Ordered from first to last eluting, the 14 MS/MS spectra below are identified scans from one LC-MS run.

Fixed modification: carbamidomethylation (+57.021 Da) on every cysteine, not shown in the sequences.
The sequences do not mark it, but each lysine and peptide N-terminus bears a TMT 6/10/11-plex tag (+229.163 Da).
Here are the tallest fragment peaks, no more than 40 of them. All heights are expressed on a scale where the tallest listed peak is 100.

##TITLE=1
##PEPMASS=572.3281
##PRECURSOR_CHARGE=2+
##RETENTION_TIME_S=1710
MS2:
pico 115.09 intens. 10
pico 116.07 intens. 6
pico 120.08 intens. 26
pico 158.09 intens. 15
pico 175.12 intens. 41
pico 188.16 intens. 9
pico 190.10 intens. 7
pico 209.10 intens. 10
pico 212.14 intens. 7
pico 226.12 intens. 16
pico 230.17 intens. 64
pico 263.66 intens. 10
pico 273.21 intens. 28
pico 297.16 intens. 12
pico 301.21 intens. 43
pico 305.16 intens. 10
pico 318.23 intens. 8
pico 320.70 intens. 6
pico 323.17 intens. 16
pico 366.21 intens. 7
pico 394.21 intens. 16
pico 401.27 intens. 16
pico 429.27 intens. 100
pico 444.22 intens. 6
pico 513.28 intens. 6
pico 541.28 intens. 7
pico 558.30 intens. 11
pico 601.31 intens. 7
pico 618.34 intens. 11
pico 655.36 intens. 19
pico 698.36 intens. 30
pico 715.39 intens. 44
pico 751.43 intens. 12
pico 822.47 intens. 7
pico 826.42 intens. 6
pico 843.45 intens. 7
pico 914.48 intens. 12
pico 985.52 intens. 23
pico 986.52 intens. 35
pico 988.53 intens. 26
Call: AQPPQAFR
Certainty: 0.99
Peak annotations: 175.12: y1; 618.34: y5; 715.39: y6; 843.45: y7; 301.21: b1; 429.27: b2; 751.43: b5; 822.47: b6; 158.09: y1-NH3; 305.16: y2-NH3; 601.31: y5-NH3; 698.36: y6-NH3; 826.42: y7-NH3; 273.21: a1; 401.27: a2; 226.12: int(QP); 297.16: int(PQA); 323.17: int(QPP); 394.21: int(PPQA); 444.22: int(PQAF); 541.28: int(PPQAF); 120.08: imm. F; 230.17: whole tag

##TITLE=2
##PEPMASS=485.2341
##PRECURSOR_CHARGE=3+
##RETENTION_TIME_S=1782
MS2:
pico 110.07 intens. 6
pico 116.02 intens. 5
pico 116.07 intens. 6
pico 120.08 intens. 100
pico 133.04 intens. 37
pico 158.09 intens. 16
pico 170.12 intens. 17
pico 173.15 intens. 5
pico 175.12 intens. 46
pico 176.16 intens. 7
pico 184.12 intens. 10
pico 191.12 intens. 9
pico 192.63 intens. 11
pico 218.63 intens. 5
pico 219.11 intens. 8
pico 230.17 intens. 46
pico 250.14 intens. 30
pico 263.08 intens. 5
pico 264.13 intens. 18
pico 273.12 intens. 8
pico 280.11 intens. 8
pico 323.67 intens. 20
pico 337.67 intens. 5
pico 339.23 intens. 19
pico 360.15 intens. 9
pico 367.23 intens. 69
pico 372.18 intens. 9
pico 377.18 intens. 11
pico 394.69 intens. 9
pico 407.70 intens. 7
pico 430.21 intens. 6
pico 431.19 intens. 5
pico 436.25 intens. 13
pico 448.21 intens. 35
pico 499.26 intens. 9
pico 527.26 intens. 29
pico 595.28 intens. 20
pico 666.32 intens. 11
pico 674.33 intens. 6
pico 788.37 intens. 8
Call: HCFNAFASDR
Certainty: 0.99
Peak annotations: 175.12: y1; 377.18: y3; 448.21: y4; 595.28: y5; 666.32: y6; 367.23: b1; 184.12: b1++; 527.26: b2; 264.13: b2++; 674.33: b3; 337.67: b3++; 788.37: b4; 394.69: b4++; 430.21: b5++; 158.09: y1-NH3; 273.12: y2-NH3; 360.15: y3-NH3; 431.19: y4-NH3; 339.23: a1; 499.26: a2; 191.12: int(AF-CO); 219.11: int(AF); 110.07: imm. H; 120.08: imm. F; 133.04: imm. C(cam); 230.17: whole tag

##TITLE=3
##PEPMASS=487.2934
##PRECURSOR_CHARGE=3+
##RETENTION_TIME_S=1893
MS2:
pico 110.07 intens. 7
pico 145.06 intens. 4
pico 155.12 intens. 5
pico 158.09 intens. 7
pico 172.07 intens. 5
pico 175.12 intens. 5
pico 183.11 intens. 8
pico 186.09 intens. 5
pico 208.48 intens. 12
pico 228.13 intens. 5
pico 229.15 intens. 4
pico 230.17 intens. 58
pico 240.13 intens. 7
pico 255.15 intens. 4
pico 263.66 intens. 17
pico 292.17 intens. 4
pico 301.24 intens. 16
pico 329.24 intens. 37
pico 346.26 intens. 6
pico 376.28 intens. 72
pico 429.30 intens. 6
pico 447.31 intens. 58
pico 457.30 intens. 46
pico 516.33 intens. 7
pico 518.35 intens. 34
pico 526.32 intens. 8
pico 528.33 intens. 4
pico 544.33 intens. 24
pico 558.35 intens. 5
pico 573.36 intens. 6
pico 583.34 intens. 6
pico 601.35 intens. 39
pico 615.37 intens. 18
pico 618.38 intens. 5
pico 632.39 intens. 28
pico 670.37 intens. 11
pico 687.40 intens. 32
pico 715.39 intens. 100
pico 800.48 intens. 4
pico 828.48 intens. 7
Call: VQSGNINAAK
Certainty: 0.99
Peak annotations: 376.28: y1; 447.31: y2; 518.35: y3; 632.39: y4; 329.24: b1; 457.30: b2; 544.33: b3; 601.35: b4; 715.39: b5; 828.48: b6; 615.37: y4-NH3; 526.32: b3-H2O; 583.34: b4-H2O; 301.24: a1; 429.30: a2; 516.33: a3; 573.36: a4; 687.40: a5; 800.48: a6; 145.06: int(SG); 158.09: int(NA-CO); 172.07: int(GN); 186.09: int(NA); 228.13: int(NI); 230.17: whole tag

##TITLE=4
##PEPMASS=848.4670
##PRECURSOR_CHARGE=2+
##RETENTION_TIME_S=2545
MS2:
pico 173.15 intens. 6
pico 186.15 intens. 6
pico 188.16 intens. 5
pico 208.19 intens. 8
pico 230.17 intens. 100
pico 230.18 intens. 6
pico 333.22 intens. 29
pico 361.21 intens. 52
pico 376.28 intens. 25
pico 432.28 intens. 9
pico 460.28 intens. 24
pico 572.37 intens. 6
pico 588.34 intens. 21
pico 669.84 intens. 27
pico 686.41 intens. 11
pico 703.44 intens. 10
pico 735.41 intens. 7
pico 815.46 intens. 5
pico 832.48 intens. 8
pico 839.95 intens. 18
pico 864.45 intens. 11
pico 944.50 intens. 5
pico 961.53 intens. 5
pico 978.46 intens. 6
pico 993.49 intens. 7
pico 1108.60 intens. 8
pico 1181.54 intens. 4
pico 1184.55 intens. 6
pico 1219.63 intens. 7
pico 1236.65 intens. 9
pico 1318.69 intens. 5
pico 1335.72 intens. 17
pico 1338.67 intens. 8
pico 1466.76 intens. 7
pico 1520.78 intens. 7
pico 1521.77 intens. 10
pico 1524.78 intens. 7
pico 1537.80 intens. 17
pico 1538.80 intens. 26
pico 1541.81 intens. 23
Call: MVQFEENGRK
Certainty: 0.99
Peak annotations: 376.28: y1; 703.44: y4; 832.48: y5; 961.53: y6; 1108.60: y7; 1236.65: y8; 1335.72: y9; 361.21: b1; 460.28: b2; 588.34: b3; 735.41: b4; 864.45: b5; 993.49: b6; 572.37: y3-NH3; 686.41: y4-NH3; 815.46: y5-NH3; 944.50: y6-NH3; 1219.63: y8-NH3; 1318.69: y9-NH3; 333.22: a1; 432.28: a2; 839.95: precursor-NH3++; 230.17: whole tag

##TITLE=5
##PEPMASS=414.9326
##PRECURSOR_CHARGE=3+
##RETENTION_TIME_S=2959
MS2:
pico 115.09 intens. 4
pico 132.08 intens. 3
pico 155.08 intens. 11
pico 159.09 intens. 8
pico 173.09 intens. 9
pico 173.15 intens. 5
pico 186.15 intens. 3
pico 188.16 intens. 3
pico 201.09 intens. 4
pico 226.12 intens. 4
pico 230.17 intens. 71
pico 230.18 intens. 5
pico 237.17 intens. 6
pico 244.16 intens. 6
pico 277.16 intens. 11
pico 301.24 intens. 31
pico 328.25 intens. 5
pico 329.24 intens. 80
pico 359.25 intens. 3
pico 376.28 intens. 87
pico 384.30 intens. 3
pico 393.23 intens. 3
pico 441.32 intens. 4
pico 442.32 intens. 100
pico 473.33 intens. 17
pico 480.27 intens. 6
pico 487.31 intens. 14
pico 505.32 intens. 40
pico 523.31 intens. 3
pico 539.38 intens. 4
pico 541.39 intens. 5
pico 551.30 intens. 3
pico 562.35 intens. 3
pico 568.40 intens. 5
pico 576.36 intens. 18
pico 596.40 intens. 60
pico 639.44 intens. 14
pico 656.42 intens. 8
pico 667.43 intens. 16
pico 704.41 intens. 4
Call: VIPGAAEK
Certainty: 0.99
Peak annotations: 376.28: y1; 505.32: y2; 576.36: y3; 704.41: y5; 329.24: b1; 442.32: b2; 539.38: b3; 596.40: b4; 667.43: b5; 359.25: y1-NH3; 487.31: y2-H2O; 244.16: y2-H2O++; 301.24: a1; 568.40: a4; 639.44: a5; 155.08: int(PG); 173.09: int(AE-CO); 201.09: int(AE); 226.12: int(PGA); 230.17: whole tag

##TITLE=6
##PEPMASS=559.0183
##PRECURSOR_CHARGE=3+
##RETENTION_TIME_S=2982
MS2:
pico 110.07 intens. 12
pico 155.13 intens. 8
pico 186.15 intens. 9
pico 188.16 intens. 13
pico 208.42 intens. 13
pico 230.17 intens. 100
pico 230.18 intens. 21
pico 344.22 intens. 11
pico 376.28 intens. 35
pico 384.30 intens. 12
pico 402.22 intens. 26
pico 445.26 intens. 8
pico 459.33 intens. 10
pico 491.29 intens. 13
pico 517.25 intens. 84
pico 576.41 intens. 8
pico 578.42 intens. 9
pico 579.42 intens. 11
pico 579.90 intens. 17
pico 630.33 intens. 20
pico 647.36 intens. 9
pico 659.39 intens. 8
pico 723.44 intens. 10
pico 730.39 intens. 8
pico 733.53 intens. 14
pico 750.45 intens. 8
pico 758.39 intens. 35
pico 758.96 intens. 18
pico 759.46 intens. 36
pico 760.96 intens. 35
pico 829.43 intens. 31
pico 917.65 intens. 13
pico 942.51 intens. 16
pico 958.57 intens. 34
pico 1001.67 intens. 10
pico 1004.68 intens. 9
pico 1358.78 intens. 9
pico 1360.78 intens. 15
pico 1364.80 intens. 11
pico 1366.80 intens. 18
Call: GDDLQAIKK
Certainty: 0.99
Peak annotations: 376.28: y1; 733.53: y2; 917.65: y4; 459.33: y4++; 579.90: y6++; 402.22: b2; 517.25: b3; 630.33: b4; 758.39: b5; 829.43: b6; 942.51: b7; 730.39: a5; 230.17: whole tag

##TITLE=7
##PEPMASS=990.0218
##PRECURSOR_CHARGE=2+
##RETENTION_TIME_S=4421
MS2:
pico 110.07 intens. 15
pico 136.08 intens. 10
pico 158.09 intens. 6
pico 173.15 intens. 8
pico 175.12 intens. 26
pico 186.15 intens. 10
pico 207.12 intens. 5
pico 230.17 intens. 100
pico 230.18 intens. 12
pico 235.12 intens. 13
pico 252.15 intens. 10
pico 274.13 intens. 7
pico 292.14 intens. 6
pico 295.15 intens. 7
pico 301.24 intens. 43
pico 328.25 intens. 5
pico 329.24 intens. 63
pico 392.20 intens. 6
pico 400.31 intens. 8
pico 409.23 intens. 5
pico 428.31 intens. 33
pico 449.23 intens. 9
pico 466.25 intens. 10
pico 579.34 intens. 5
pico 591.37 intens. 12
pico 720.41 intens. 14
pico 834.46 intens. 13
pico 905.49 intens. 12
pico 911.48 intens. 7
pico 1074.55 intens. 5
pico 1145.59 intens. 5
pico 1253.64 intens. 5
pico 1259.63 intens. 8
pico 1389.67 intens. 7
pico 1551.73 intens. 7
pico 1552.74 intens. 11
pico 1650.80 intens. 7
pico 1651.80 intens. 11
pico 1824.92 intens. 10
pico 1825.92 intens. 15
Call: VVYENAYGQFIGPHR
Certainty: 0.99
Peak annotations: 175.12: y1; 409.23: y3; 466.25: y4; 579.34: y5; 911.48: y8; 1074.55: y9; 1145.59: y10; 1259.63: y11; 1551.73: y13; 1650.80: y14; 329.24: b1; 428.31: b2; 591.37: b3; 720.41: b4; 834.46: b5; 905.49: b6; 1253.64: b9; 158.09: y1-NH3; 295.15: y2-NH3; 392.20: y3-NH3; 449.23: y4-NH3; 301.24: a1; 400.31: a2; 207.12: int(PH-CO); 235.12: int(PH); 292.14: int(GPH); 110.07: imm. H; 136.08: imm. Y; 230.17: whole tag; 1552.74: y13 iso1; 1651.80: y14 iso1

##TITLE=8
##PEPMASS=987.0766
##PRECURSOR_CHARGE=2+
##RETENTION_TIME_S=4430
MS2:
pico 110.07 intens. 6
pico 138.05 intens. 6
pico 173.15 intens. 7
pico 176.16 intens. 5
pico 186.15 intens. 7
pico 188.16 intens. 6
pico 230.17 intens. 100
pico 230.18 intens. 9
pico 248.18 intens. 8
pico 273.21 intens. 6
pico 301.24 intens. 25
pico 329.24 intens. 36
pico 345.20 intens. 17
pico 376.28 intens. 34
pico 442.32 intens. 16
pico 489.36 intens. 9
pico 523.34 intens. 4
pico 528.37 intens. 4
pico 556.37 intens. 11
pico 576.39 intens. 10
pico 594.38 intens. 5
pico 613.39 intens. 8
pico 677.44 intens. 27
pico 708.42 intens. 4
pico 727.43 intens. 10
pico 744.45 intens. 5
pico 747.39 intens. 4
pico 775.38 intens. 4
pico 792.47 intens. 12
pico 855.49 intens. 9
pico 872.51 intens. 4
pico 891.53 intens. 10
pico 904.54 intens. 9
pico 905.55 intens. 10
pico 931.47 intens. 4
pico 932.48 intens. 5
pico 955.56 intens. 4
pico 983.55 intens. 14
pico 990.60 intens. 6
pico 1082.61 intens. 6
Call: VLNGNQQVVDTSLK
Certainty: 0.99
Peak annotations: 376.28: y1; 489.36: y2; 576.39: y3; 677.44: y4; 792.47: y5; 891.53: y6; 990.60: y7; 329.24: b1; 442.32: b2; 556.37: b3; 613.39: b4; 727.43: b5; 855.49: b6; 983.55: b7; 1082.61: b8; 301.24: a1; 528.37: a3; 955.56: a7; 230.17: whole tag
Likely also present: DPEGFVGHPVNAFK (2+), giving 523.34: y2; 594.38: y3; 708.42: y4; 775.38: b5; 904.54: y6; 931.47: b7

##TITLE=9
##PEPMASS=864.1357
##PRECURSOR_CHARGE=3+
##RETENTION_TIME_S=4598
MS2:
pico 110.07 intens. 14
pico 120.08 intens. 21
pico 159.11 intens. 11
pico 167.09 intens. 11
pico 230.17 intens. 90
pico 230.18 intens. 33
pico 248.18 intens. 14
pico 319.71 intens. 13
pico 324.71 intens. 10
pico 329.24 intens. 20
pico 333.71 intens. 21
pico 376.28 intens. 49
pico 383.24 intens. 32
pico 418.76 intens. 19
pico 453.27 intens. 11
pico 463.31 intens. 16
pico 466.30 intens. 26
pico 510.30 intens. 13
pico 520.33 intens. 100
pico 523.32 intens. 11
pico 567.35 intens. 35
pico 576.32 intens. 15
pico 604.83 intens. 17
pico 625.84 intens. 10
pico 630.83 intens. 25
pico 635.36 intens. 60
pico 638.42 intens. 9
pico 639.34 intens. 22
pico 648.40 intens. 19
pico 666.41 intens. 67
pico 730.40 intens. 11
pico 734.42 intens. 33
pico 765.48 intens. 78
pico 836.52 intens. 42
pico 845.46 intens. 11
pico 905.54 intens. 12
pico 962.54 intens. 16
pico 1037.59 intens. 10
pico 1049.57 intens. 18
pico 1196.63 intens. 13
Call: VHTVVASNNGSVFSVEVDGSK
Certainty: 0.99
Peak annotations: 376.28: y1; 463.31: y2; 520.33: y3; 635.36: y4; 734.42: y5; 962.54: y7; 1049.57: y8; 1196.63: y9; 329.24: b1; 466.30: b2; 567.35: b3; 666.41: b4; 333.71: b4++; 765.48: b5; 383.24: b5++; 836.52: b6; 418.76: b6++; 1037.59: b8; 576.32: b9++; 604.83: b10++; 845.46: y6-H2O; 648.40: b4-H2O; 324.71: b4-H2O++; 905.54: b7-H2O; 453.27: b7-H2O++; 510.30: b8-H2O++; 639.34: b11-H2O++; 638.42: a4; 110.07: imm. H; 120.08: imm. F; 230.17: whole tag

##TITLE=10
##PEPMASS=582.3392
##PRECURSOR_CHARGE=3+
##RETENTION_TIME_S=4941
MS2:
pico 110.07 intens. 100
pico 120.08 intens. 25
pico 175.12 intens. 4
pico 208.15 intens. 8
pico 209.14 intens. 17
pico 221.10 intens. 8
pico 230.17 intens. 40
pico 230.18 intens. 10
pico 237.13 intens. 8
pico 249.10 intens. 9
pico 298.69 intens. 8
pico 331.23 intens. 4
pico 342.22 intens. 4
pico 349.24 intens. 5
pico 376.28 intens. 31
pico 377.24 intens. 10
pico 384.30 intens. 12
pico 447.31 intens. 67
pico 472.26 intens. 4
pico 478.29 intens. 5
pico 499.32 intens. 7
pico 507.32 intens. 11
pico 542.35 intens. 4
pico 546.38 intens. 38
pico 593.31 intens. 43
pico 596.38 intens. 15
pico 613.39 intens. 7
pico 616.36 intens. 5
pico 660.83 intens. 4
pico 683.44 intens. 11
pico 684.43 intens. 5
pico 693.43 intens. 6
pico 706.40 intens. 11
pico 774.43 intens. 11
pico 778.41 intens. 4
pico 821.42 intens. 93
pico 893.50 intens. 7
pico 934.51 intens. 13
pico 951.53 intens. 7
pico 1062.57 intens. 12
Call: FTDLDLQHVAK
Certainty: 0.99
Peak annotations: 376.28: y1; 447.31: y2; 546.38: y3; 683.44: y4; 342.22: y4++; 377.24: b1; 478.29: b2; 593.31: b3; 706.40: b4; 821.42: b5; 934.51: b6; 1062.57: b7; 349.24: a1; 209.14: int(HV-CO); 237.13: int(HV); 110.07: imm. H; 120.08: imm. F; 230.17: whole tag
Likely also present: QLAAAFHEEFVVR (3+), giving 175.12: y1; 542.35: b3; 613.39: b4; 684.43: b5; 778.41: y6

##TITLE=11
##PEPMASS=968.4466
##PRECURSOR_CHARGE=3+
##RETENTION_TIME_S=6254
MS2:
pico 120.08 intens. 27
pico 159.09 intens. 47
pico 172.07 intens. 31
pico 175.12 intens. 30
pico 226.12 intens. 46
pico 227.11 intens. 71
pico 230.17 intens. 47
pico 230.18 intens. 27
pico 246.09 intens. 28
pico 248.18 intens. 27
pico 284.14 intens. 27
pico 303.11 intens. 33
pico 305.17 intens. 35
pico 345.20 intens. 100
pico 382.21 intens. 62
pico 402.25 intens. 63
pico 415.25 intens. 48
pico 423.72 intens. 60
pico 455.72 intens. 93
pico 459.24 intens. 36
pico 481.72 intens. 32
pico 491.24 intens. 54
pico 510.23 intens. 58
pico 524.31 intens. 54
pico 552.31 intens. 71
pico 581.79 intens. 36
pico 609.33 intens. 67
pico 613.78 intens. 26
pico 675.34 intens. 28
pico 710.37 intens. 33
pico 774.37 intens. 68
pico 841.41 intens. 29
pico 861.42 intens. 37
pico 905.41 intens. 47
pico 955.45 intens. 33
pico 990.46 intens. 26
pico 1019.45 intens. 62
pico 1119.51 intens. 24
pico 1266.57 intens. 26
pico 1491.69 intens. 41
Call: ANHGPGM(+15.99)AMNWPQFEEWSADLNR
Certainty: 0.99
Peak annotations: 175.12: y1; 402.25: y3; 675.34: y6; 861.42: y7; 990.46: y8; 1119.51: y9; 1266.57: y10; 1491.69: y12; 415.25: b2; 552.31: b3; 609.33: b4; 305.17: b4++; 382.21: b6++; 455.72: b7++; 491.24: b8++; 613.78: b10++; 524.31: a3; 226.12: int(PQ); 246.09: int(MN); 120.08: imm. F; 159.09: imm. W; 230.17: whole tag

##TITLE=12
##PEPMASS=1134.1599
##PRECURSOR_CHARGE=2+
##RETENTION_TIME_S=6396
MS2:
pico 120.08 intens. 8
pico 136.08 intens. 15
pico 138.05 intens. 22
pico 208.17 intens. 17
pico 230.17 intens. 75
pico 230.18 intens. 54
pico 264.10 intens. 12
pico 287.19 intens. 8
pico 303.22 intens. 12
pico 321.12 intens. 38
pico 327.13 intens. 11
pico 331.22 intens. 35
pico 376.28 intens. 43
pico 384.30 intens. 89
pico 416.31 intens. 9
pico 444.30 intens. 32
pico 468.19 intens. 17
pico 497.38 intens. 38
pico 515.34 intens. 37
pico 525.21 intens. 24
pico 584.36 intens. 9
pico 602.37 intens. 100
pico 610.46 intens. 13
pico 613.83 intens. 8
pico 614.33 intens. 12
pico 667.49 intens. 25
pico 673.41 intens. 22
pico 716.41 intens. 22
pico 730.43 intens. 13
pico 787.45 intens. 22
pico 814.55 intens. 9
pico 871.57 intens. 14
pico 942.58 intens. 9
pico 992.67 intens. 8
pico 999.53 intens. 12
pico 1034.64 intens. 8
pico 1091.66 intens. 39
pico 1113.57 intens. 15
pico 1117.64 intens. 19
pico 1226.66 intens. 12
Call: TLASAGGPDNLVLLNPEK
Certainty: 0.99
Peak annotations: 376.28: y1; 716.41: y4; 942.58: y6; 331.22: b1; 444.30: b2; 515.34: b3; 602.37: b4; 673.41: b5; 730.43: b6; 787.45: b7; 999.53: b9; 1113.57: b10; 1226.66: b11; 584.36: b4-H2O; 303.22: a1; 416.31: a2; 327.13: int(PDN); 230.17: whole tag

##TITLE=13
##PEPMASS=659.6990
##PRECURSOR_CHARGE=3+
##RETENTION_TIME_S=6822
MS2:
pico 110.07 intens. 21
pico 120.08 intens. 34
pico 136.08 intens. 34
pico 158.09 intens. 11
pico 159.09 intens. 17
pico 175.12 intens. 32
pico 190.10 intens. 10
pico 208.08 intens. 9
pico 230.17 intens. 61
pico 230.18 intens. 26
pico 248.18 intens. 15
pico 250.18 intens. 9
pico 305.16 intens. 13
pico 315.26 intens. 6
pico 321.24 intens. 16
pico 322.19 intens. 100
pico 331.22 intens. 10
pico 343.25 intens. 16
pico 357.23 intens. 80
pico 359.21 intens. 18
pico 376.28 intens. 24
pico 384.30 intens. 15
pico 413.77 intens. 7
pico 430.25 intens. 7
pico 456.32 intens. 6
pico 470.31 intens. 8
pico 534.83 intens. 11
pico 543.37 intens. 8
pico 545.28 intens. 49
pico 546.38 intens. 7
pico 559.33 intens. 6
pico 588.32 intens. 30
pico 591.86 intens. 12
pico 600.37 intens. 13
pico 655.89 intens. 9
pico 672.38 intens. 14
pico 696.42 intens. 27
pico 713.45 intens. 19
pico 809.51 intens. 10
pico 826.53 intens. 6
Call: IRVDIIENQVMDFR
Certainty: 0.99
Peak annotations: 175.12: y1; 322.19: y2; 343.25: b1; 250.18: b2++; 713.45: b4; 357.23: b4++; 826.53: b5; 413.77: b5++; 470.31: b6++; 534.83: b7++; 591.86: b8++; 655.89: b9++; 158.09: y1-NH3; 305.16: y2-NH3; 696.42: b4-NH3; 809.51: b5-NH3; 315.26: a1; 120.08: imm. F; 230.17: whole tag

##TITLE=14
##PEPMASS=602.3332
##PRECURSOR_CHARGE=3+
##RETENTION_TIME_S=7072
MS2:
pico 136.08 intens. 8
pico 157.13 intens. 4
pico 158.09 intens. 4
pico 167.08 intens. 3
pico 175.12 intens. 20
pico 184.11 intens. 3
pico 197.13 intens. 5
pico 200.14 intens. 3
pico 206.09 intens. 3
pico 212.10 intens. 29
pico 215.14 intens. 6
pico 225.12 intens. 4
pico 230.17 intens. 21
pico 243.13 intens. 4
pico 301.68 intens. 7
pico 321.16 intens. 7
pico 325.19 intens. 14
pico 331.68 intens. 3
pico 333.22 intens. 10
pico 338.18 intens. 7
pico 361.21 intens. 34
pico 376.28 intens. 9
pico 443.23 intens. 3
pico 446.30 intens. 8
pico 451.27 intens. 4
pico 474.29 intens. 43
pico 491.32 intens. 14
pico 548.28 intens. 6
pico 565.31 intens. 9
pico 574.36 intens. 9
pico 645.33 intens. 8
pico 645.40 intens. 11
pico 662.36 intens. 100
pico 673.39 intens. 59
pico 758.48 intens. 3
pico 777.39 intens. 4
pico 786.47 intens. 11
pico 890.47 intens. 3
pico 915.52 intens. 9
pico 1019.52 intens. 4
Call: MIQALELDPNLYR
Certainty: 0.99
Peak annotations: 175.12: y1; 338.18: y2; 451.27: y3; 565.31: y4; 662.36: y5; 331.68: y5++; 777.39: y6; 890.47: y7; 1019.52: y8; 361.21: b1; 474.29: b2; 673.39: b4; 786.47: b5; 915.52: b6; 158.09: y1-NH3; 321.16: y2-NH3; 548.28: y4-NH3; 645.33: y5-NH3; 333.22: a1; 446.30: a2; 574.36: a3; 645.40: a4; 758.48: a5; 184.11: int(PN-CO); 212.10: int(PN); 215.14: int(LE-CO); 225.12: int(LE-H2O); 243.13: int(LE); 325.19: int(PNL); 136.08: imm. Y; 230.17: whole tag

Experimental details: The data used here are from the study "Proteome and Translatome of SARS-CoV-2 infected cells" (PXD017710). This sample is of Homo sapiens origin. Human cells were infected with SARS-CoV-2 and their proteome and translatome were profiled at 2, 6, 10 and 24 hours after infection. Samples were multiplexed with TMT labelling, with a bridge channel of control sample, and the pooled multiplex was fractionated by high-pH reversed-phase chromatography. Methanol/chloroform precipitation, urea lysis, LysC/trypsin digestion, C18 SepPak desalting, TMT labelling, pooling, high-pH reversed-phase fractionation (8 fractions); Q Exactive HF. Sample conditions: run type: fraction series; material: cells; fraction: 5. The sample was digested using trypsin. MS instrument: Q Exactive HF | fragmentation: HCD.